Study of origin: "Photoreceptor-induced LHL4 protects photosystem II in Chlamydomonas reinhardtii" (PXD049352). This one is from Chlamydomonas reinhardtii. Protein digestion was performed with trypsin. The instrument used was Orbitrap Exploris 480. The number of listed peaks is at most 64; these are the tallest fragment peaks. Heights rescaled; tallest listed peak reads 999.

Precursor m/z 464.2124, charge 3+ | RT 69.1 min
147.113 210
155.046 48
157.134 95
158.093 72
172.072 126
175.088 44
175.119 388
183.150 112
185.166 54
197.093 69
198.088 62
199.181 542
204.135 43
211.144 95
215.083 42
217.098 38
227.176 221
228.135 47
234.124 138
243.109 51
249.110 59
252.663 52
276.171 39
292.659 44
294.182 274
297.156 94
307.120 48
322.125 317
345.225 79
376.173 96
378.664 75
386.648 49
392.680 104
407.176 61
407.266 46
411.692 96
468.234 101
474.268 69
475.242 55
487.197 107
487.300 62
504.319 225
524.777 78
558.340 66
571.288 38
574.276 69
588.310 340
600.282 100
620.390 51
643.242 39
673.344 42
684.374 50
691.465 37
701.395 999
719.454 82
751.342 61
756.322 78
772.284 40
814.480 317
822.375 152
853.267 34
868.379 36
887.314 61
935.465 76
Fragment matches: no assignments
Candidates: none found